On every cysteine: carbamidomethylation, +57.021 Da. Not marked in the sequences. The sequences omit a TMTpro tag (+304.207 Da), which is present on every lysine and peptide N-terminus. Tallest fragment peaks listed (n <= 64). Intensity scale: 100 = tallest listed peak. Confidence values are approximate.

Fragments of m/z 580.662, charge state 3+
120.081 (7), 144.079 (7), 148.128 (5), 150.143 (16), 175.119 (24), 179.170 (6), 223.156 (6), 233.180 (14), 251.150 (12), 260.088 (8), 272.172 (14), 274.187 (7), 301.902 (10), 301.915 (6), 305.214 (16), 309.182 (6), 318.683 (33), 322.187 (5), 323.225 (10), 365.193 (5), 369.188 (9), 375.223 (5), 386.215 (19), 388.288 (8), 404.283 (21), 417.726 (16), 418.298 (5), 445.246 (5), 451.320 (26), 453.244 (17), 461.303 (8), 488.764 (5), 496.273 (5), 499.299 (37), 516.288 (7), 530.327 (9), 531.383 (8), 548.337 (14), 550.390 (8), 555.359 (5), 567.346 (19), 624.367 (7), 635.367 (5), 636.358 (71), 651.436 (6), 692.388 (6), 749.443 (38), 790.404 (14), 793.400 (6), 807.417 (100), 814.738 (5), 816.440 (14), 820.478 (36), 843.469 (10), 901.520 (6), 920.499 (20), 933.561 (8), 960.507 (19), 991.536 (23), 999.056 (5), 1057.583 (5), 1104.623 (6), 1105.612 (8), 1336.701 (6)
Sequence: VGSSGDIALHINPR
Estimated probability: 50%
Also possible: VGSSGDIALHLNPR (50%)
I/L variants: identical fragment masses.
Measured neutral mass: 1738.964 Da
Interpreted peaks under the best match:
y1 175.12
int LH-CO 223.16
int LH 251.15
int SGD 260.09
y2 272.17
cleaved tag 305.21
y5²⁺ 318.68
int ALH 322.19
int HIN 365.19
y3-NH3 369.19
y6²⁺ 375.22
y3 386.22
b1 404.28
b2 461.30
y4 499.30
y9-NH3²⁺ 516.29
b3-H2O 530.33
b3 548.34
b4 635.37
y5 636.36
b5 692.39
y6 749.44
b6 807.42
y7 820.48
b7 920.50
y8 933.56
b8 991.54
b9 1104.62
y10 1105.61
y13 1336.70

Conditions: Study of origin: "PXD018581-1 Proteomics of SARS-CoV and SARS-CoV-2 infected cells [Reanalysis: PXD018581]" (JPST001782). Recorded for this sample: organism: Homo sapiens; strain: H1299; material: cells. Digest: trypsin. Instrument for these spectra: Q Exactive HF-X.